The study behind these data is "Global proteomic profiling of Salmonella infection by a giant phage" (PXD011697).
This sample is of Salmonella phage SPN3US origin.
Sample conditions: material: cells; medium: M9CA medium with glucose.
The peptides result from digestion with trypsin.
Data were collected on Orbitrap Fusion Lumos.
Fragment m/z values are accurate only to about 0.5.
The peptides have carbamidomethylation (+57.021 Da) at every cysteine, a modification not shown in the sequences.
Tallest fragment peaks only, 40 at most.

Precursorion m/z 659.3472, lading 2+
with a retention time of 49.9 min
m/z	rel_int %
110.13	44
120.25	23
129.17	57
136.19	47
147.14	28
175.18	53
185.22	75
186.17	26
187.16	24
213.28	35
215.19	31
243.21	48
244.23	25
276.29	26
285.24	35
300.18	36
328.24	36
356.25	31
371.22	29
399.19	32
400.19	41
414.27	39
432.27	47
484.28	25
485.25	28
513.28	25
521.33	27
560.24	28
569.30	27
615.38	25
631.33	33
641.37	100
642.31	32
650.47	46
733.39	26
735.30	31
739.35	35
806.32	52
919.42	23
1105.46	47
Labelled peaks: 147.14 (y1), 276.29 (y2), 735.30 (y7), 806.32 (y8), 919.42 (y9), 1105.46 (y11), 328.24 (b3), 399.19 (b4), 739.35 (b8-H2O), 185.22 (a2), 300.18 (a3), 371.22 (a4), 484.28 (a5), 650.47 (p-H2O++)
Putative IDs:
#1 LVDALASSADVEK [firm, 99%]
Precursor error: -1.9 ppm
Explained intensity: 35%
Backbone bonds with an ion: 7 of 12
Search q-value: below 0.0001
Residues the ladder does not order: L1-V2, S7-V11